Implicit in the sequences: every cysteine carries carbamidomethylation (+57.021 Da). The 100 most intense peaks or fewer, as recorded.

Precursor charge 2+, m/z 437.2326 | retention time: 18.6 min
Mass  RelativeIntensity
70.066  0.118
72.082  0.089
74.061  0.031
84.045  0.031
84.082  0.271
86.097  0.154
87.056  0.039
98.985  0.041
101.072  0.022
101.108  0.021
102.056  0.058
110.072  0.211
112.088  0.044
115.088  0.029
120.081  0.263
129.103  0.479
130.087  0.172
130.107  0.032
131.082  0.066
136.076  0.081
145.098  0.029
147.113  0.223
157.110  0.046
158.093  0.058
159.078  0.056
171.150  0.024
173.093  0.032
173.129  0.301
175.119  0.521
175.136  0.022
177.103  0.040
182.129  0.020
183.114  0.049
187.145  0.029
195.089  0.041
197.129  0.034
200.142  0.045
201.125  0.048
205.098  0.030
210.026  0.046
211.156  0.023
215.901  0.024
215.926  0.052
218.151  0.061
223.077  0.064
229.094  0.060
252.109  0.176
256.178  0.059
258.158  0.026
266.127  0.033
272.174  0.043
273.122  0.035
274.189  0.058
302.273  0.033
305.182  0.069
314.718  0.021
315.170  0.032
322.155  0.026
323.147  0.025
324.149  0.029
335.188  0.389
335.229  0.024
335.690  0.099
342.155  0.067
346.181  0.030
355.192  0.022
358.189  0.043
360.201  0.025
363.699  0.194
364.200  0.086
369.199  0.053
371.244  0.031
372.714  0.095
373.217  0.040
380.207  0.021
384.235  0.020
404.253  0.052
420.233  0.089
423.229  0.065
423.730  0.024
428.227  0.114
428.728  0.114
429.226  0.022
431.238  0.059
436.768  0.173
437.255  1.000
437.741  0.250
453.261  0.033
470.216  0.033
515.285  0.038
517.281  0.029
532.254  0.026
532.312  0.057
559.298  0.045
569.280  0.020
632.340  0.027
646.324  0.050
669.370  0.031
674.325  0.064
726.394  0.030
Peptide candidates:
1. FGHQVSAK (confidence 99%)
Molecular formula: C39H60N12O11
Calculated mass: 872.4505 Da
Precursor error: +0.2 ppm
Matched intensity: 42%
Bond coverage: 7 of 7
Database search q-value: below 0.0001
Stretches of unproven order: none
Fragment ions: y1+ (147.113), y2+ (218.151), y3+ (305.182), y4+ (404.253), y5+ (532.312), y6+ (669.370), y6++ (335.188), y7+ (726.394), y7++ (363.699), b2+ (205.098), b3+ (342.155), b4+ (470.216), b5+ (569.280), y1-H2O+ (129.103), y1-NH3+ (130.087), y2-H2O+ (200.142), y2-NH3+ (201.125), y5-NH3+ (515.285), y7-NH3++ (355.192), b3-H2O+ (324.149), a2+ (177.103), parent-H2O++ (428.227), parent-NH3++ (428.728), internal QVS (315.170), internal GHQ (323.147), immonium V (72.082), immonium Q-NH3 (84.045), immonium K-NH3 (84.082), immonium Q (101.072), immonium K (101.108), immonium H (110.072), immonium F (120.081), y1-H2O+ iso1 (130.107), y6++ iso1 (335.690), y7++ iso1 (364.200), parent-NH3++ iso1 (429.226)

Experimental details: Sample organism: Ectocarpus siliculosus. Recorded for this sample: strain: Ec32; material: histones from isolated nuclei; extract: acid-extracted histones, SDS-PAGE gel band, protease digest. Digestion of the proteins employed trypsin. The measurements used Q Exactive HF-X as the mass spectrometer and HCD for fragmentation.